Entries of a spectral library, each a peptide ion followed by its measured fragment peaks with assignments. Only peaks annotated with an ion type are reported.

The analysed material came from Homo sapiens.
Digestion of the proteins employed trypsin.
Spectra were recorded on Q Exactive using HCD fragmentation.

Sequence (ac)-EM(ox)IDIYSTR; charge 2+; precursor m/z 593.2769
136.08,"75" "immonium Y"
144.07,"119" "a1+"
158.09,"58" "y1-NH3+"
175.12,"210" "y1+"
201.12,"36" "int. ID-CO"
229.12,"38" "int. ID"
255.10,"146" "b2-CH4SO+"
259.14,"71" "y2-NH3+"
276.17,"81" "y2+"
301.08,"403" "b2-H2O+"
319.10,"137" "b2+"
342.20,"22" "int. IDI"
346.17,"82" "y3-NH3+"
363.20,"273" "y3+"
508.25,"23" "y4-H2O+"
509.24,"70" "y4-NH3+"
526.26,"620" "y4+"
621.33,"22" "y5-H2O+"
639.35,"682" "y5+"
736.36,"28" "y6-H2O+"
737.35,"34" "y6-NH3+"
754.37,"1000" "y6+"
849.45,"21" "y7-H2O+"
867.46,"636" "y7+"
950.50,"38" "y8-CH4SO+"
Posterior probability: 0.90

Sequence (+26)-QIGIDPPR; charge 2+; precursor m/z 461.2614
112.09,"33" "immonium R-NH3"
127.09,"234" "a1+"
155.08,"48" "b1+"
158.09,"38" "y1-NH3+"
175.12,"377" "y1+"
240.17,"289" "a2+"
251.14,"16" "b2-NH3+"
255.15,"29" "y2-NH3+"
268.17,"57" "b2+"
272.17,"49" "y2+"
308.16,"17" "b3-NH3+"
351.21,"44" "y3-H2O+"
352.20,"49" "y3-NH3+"
369.22,"1000" "y3+"
484.25,"43" "y4+"
654.36,"183" "y6+"
Posterior probability: 0.85